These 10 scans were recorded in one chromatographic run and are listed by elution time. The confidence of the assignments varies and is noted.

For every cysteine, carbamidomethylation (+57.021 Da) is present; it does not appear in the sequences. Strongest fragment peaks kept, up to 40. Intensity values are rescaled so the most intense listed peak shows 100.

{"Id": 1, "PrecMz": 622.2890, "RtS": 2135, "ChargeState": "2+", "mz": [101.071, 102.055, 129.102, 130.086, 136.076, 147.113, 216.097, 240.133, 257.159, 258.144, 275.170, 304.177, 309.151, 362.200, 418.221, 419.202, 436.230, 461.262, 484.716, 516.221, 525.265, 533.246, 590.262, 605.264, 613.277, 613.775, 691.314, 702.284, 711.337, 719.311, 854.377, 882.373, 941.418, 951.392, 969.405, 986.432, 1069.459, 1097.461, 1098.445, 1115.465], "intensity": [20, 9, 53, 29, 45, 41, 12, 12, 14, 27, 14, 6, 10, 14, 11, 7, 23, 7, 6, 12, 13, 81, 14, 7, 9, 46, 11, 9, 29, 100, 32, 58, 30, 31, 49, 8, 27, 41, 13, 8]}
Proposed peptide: RFNN[+0.9840]GEYSQK
Match confidence: 98%
Calculated mass: 1242.5629 Da
Intensity explained: 87%
Cleavages seen: 8 of 9
Species: Saccharomyces cerevisiae
Labelled peaks: 101.071 is Imm-Q, 102.055 is Imm-E, 129.102 is y1-H2O, 130.086 is y1-NH3, 136.076 is Imm-Y, 147.113 is y1, 216.097 is int SQ, 257.159 is y2-H2O, 258.144 is y2-NH3, 275.170 is y2, 304.177 is b2, 362.200 is y3, 418.221 is b3, 516.221 is b4-NH3, 525.265 is y4, 533.246 is b4, 590.262 is b5, 613.277 is precursor-H2O++, 613.775 is precursor-NH3++, 691.314 is a6, 702.284 is b6-NH3, 711.337 is y6, 719.311 is b6, 854.377 is a7, 882.373 is b7, 951.392 is b8-H2O, 969.405 is b8, 1069.459 is y9-H2O, 1097.461 is b9

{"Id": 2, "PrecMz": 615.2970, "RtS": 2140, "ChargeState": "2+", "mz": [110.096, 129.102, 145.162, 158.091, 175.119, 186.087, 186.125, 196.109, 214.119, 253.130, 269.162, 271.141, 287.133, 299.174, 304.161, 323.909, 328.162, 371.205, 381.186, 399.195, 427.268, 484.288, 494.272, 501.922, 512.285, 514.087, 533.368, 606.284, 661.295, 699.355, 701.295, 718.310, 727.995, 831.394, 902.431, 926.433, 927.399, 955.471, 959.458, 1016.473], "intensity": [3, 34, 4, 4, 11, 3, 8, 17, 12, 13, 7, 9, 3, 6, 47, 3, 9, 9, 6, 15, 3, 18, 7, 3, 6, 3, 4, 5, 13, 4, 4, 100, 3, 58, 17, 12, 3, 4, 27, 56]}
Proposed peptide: [+27.9949]-GKGGALGGANDER
Match confidence: 85%
Calculated mass: 1228.5796 Da
Intensity explained: 87%
Cleavages seen: 8 of 12
Species: Saccharomyces cerevisiae
Labelled peaks: 158.091 is y1-NH3, 175.119 is y1, 186.087 is int AN, 186.125 is a2, 196.109 is b2-H2O, 214.119 is b2, 253.130 is b3-H2O, 271.141 is b3, 287.133 is y2-NH3, 299.174 is int GGAL, 304.161 is y2, 328.162 is b4, 371.205 is a5, 381.186 is b5-H2O, 399.195 is b5, 484.288 is a6, 494.272 is b6-H2O, 512.285 is b6, 606.284 is precursor-H2O++, 661.295 is y6, 701.295 is y7-NH3, 718.310 is y7, 831.394 is y8, 902.431 is y9, 926.433 is b11, 959.458 is y10, 1016.473 is y11

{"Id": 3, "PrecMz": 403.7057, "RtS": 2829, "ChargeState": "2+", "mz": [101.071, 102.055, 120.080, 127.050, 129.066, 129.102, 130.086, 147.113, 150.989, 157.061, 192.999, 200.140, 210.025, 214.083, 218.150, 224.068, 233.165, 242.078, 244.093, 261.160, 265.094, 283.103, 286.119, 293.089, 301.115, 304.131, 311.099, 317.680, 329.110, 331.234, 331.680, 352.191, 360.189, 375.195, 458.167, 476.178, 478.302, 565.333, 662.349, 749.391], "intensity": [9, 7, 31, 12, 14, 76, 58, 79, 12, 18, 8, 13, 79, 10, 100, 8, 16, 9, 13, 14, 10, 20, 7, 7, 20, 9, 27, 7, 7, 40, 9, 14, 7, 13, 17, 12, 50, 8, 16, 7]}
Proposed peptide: GDS[-18.0106]SFIAK
Match confidence: 45%
Competing matches: GD[-18.0106]SSFIAK, probability 45%
Localization is not certain.
Species: Saccharomyces cerevisiae
Labelled peaks, assuming the first: 120.080 is Imm-F, 129.066 is int S[-18.0106]S-CO, 129.102 is y1-H2O, 130.086 is y1-NH3, 147.113 is y1, 157.061 is int S[-18.0106]S, 200.140 is y2-H2O, 214.083 is a3, 218.150 is y2, 224.068 is b3-H2O, 233.165 is int FI-CO, 242.078 is b3, 261.160 is int FI, 286.119 is int S[-18.0106]SF-H2O, 301.115 is a4, 304.131 is int S[-18.0106]SF, 311.099 is b4-H2O, 317.680 is y6++, 329.110 is b4, 331.234 is y3, 375.195 is y7++, 458.167 is b5-H2O, 476.178 is b5, 478.302 is y4, 565.333 is y5

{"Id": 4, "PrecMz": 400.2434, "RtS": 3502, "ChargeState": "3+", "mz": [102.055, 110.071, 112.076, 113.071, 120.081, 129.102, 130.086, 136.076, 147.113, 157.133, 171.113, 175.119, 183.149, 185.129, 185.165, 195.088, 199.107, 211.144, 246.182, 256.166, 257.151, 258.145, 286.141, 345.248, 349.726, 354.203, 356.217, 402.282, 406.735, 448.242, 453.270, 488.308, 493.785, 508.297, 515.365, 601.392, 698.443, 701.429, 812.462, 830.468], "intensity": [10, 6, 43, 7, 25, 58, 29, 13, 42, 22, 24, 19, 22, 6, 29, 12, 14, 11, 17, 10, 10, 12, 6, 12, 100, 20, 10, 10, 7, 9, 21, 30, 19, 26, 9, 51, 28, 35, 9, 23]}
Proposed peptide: LVK[+27.9949]EGELVKR
Match confidence: 80%
Competing matches: [+27.9949]-LVKEGELVKR, probability 10%
Localization is not certain.
Species: Saccharomyces cerevisiae
Labelled peaks, assuming the first: 102.055 is Imm-E, 175.119 is y1, 185.129 is b3++, 185.165 is a2, 402.282 is y3, 406.735 is y7-H2O++, 493.785 is y8++, 515.365 is y4, 701.429 is y6, 812.462 is y7-H2O, 830.468 is y7

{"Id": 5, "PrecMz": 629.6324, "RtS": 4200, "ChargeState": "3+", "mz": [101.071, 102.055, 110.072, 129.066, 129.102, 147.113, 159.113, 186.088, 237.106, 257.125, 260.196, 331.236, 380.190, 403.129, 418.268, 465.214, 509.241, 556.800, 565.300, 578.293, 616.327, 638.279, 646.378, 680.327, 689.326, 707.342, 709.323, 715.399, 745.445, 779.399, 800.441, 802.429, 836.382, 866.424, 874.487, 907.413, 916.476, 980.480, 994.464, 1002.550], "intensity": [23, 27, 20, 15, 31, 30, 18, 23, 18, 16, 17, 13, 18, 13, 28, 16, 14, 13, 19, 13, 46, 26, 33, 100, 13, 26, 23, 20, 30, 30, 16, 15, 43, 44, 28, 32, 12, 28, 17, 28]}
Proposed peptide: TPHEIQ[+0.9840]EANSVDM[+15.9949]SALK
Match confidence: 99%
Calculated mass: 1885.8728 Da
Intensity explained: 66%
Cleavages seen: 13 of 16
Species: Saccharomyces cerevisiae
Labelled peaks: 102.055 is Imm-E, 110.072 is Imm-H, 129.102 is y1-H2O, 147.113 is y1, 186.088 is int AN, 260.196 is y2, 331.236 is y3, 418.268 is y4, 465.214 is b4, 509.241 is int HEIQ[+0.9840], 565.300 is y5, 578.293 is b5, 616.327 is y6-CH4SO, 680.327 is y6, 689.326 is b6-H2O, 707.342 is b6, 715.399 is y7-CH4SO, 779.399 is y7, 802.429 is y8-CH4SO, 836.382 is b7, 866.424 is y8, 907.413 is b8, 916.476 is y9-CH4SO, 980.480 is y9

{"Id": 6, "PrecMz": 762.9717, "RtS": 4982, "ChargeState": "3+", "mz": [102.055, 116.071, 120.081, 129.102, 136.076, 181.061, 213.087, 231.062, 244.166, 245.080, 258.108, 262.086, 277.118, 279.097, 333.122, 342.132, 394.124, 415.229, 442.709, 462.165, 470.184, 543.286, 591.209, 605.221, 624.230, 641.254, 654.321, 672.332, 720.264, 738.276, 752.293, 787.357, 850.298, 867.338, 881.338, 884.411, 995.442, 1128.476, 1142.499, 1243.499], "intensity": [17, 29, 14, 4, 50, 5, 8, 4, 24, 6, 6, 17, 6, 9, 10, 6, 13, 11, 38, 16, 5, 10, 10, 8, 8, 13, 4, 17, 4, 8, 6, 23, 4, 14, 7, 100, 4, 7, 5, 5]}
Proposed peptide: unassigned

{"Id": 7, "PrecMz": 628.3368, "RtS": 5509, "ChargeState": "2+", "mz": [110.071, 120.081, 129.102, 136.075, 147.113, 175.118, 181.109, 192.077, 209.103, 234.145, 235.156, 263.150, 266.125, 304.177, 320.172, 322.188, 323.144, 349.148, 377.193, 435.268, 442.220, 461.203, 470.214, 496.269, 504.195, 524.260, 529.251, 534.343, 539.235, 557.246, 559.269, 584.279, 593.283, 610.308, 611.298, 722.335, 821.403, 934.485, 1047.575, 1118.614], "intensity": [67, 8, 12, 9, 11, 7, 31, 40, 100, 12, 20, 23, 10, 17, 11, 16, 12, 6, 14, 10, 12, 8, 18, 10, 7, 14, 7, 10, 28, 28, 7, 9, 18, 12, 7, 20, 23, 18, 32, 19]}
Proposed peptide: HALIVYD[-18.0106]DLSK
Match confidence: 45%
Competing matches: HALIVYDD[-18.0106]LSK, probability 45%
Localization is not certain.
Species: Saccharomyces cerevisiae
Labelled peaks, assuming the first: 110.071 is Imm-H, 129.102 is y1-H2O, 136.075 is Imm-Y, 147.113 is y1, 181.109 is a2, 209.103 is b2, 234.145 is y2, 304.177 is b3-H2O, 322.188 is b3, 435.268 is b4, 534.343 is b5, 559.269 is y5, 722.335 is y6, 821.403 is y7, 934.485 is y8, 1047.575 is y9, 1118.614 is y10

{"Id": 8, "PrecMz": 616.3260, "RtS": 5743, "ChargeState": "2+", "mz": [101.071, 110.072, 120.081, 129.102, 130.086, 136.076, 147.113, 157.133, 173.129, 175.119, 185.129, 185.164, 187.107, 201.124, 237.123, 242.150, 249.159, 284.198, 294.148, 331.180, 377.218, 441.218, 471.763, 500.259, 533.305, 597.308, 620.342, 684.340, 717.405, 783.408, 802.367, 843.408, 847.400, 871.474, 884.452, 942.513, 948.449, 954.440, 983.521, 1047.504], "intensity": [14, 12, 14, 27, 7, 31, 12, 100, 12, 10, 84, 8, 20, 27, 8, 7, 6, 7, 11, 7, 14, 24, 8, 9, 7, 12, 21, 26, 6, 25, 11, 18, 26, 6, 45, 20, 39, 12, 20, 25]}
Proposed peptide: ALVTYSGVFM[+15.9949]K
Match confidence: 99%
Calculated mass: 1230.6318 Da
Intensity explained: 74%
Cleavages seen: 8 of 10
Species: Saccharomyces cerevisiae
Labelled peaks: 120.081 is Imm-F, 129.102 is y1-H2O, 130.086 is y1-NH3, 136.076 is Imm-Y, 147.113 is y1, 157.133 is a2, 173.129 is int VT-CO, 185.129 is b2, 201.124 is int VT, 284.198 is b3, 294.148 is y2, 377.218 is y3-CH4SO, 441.218 is y3, 533.305 is y5-CH4SO, 597.308 is y5, 620.342 is y6-CH4SO, 684.340 is y6, 783.408 is y7-CH4SO, 847.400 is y7, 884.452 is y8-CH4SO, 948.449 is y8, 983.521 is y9-CH4SO

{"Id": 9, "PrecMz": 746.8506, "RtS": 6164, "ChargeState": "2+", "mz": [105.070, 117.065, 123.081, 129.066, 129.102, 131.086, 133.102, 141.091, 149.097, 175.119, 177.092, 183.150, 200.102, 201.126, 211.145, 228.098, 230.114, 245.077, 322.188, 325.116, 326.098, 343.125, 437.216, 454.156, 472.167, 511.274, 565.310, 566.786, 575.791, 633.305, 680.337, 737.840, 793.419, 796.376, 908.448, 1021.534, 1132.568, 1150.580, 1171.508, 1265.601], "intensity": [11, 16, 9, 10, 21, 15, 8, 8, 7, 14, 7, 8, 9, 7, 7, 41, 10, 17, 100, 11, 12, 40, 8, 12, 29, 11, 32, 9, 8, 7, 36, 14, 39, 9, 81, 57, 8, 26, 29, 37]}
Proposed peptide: [+27.9949]-AQDELDIDKDFR
Match confidence: 75%
Labelled peaks: 175.119 is y1, 200.102 is a2, 228.098 is b2, 245.077 is int DE, 322.188 is y2, 325.116 is b3-H2O, 326.098 is b3-NH3, 343.125 is b3, 437.216 is y3, 454.156 is b4-H2O, 472.167 is b4, 511.274 is y8++, 565.310 is y4, 566.786 is y9-H2O++, 575.791 is y9++, 633.305 is y10++, 680.337 is y5, 737.840 is precursor-H2O++, 793.419 is y6, 908.448 is y7, 1021.534 is y8, 1132.568 is y9-H2O, 1150.580 is y9, 1171.508 is b10, 1265.601 is y10

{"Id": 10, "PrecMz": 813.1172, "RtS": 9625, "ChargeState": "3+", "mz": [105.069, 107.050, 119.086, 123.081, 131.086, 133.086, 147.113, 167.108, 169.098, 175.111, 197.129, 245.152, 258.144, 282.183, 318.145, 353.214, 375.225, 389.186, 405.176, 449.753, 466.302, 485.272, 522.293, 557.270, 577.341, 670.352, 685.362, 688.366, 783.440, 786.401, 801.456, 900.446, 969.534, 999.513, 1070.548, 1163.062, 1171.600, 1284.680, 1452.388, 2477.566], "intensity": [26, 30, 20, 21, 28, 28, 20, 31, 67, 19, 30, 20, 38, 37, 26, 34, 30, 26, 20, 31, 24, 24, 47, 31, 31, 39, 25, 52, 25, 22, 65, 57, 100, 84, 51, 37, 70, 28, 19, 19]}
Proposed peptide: ISVW[+31.9898]VALPAIALTAVNTYFVEK
Match confidence: 85%
Calculated mass: 2436.3304 Da
Intensity explained: 65%
Cleavages seen: 13 of 21
Species: Saccharomyces cerevisiae
Labelled peaks: 147.113 is y1, 169.098 is int PA, 258.144 is y2-H2O, 282.183 is b3-H2O, 318.145 is int VW[+31.9898], 375.225 is y3, 405.176 is int SVW[+31.9898], 466.302 is int PAIAL, 522.293 is y4, 670.352 is b6-H2O, 685.362 is y5, 688.366 is b6, 783.440 is b7-H2O, 786.401 is y6, 801.456 is b7, 900.446 is y7, 969.534 is b9, 999.513 is y8, 1070.548 is y9, 1171.600 is y10, 1284.680 is y11

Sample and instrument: The origin of the sample is Saccharomyces cerevisiae. Recorded for this sample: material: mitochondria. The proteins underwent trypsin digestion. The mass spectrometer used for acquisition was Orbitrap Exploris 480.